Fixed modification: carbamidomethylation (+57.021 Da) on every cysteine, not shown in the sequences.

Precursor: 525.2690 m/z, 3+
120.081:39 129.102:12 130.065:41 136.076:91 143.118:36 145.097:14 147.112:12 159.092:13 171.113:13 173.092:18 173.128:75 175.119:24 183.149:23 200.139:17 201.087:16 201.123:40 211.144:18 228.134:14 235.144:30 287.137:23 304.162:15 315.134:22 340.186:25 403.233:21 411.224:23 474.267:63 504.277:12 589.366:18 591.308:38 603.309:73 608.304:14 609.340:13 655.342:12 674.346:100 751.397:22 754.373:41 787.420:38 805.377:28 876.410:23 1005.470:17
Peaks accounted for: [(304.162, "y2 +RE"), (403.233, "y3 +V"), (474.267, "y4 +A"), (603.309, "y5 +E"), (674.346, "y6 +A"), (1005.470, "y9 +EAM"), (608.304, "y11++ +PL"), (201.123, "b2 +SL"), (287.137, "y2-NH3"), (751.397, "b8-H2O"), (173.128, "a2"), (143.118, "int LG-CO"), (171.113, "int LG"), (173.092, "int EA-CO"), (183.149, "int PL-CO"), (201.087, "int EA"), (211.144, "int PL"), (340.186, "int PLE"), (411.224, "int PLEA")]
Rank 1: SLGTPLEAMAEAVRE
Match confidence: near certain
Modifications: none
Mass error: +2.2 ppm
Cleavages seen: 8 of 14
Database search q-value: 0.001
Peptide ends: one end was not made by the enzyme
Order not fixed by the main ion series: S1-L2, G3-T4, P5-L6, E7-M9, R14-E15

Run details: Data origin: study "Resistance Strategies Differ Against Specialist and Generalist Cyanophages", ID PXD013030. Experimental condition: organism: Synechococcus; treatment: cyanophage infection. Digestion: trypsin. Setup: Q Exactive, HCD.